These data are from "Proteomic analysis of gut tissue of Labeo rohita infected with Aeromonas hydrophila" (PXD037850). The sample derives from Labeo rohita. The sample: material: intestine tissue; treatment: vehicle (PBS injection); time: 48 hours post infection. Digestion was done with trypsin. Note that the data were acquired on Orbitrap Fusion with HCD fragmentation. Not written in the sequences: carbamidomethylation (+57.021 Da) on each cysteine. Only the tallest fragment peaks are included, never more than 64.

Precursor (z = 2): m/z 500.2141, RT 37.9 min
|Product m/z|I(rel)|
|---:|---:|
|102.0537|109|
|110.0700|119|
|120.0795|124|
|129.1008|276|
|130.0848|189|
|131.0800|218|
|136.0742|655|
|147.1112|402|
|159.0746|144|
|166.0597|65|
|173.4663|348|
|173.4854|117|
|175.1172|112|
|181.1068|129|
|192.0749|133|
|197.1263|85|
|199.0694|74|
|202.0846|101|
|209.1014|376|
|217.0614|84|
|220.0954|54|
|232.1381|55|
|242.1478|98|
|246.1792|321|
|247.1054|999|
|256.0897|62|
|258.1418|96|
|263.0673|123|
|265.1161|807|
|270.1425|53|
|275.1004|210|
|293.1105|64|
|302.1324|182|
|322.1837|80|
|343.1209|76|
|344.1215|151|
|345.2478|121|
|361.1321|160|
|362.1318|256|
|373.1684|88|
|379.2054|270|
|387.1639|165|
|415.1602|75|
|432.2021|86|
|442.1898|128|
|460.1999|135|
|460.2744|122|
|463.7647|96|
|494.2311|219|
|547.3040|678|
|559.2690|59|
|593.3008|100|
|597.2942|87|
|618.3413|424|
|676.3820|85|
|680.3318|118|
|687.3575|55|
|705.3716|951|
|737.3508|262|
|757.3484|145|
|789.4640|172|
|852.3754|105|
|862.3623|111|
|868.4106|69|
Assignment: M(+15.99)DGSVDFGR, probable
Explained intensity: 14%
Bond coverage: 8 of 8
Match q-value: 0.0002
Species: Labeo rohita
Precursor neutral mass: 998.414 Da
Order taken from the database: none
Peaks accounted for: 175.12 -> y1, 232.14 -> y2, 379.21 -> y3, 494.23 -> y4, 593.30 -> y5, 680.33 -> y6, 737.35 -> y7, 852.38 -> y8, 263.07 -> b2, 199.07 -> b2-CH4SO, 256.09 -> b3-CH4SO, 343.12 -> b4-CH4SO, 442.19 -> b5-CH4SO, 120.08 -> imm. F